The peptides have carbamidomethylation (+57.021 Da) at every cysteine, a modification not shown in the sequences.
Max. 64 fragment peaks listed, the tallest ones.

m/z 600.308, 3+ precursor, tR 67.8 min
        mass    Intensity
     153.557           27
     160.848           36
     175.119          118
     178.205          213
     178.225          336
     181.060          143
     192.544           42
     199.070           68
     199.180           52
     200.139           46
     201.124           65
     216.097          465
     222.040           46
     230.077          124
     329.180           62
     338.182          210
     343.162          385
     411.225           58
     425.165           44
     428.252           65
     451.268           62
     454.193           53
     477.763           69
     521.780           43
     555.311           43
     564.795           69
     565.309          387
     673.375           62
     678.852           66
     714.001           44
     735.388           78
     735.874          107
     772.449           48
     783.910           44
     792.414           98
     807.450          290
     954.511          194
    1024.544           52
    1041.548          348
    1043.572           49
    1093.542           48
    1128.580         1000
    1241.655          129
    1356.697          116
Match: SQLNDISSFK[+114.0429]NIYR - firm
PTMs: a diglycine remnant of ubiquitin on K10
Elemental formula: C78H123N23O26
Backbone bonds with an ion: 12 of 13
Measured neutral mass: 1797.902 Da
Fragment assignments: 175.12 y1, 338.18 y2, 451.27 y3, 565.31 y4, 807.45 y5, 954.51 y6, 477.76 y6++, 1041.55 y7, 1128.58 y8, 564.80 y8++, 1241.66 y9, 1356.70 y10, 678.85 y10++, 735.87 y11++, 792.41 y12++, 216.10 b2, 329.18 b3, 783.91 y12-NH3++, 199.07 b2-NH3, 201.12 IS internal, 230.08 ND internal, 343.16 LND internal

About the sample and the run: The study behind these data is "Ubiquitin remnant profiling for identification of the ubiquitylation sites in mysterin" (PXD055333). The sample originates from Homo sapiens. Conditions of this sample: strain: HEK293T; material: cells; genotype: mysterin RING finger and RZ finger mutant (H4014N/H4509A) overexpression; extract: K-ε-GG ubiquitin remnant peptide enrichment. For digestion, trypsin was used. Which instrument and fragmentation? Orbitrap Fusion Lumos and HCD.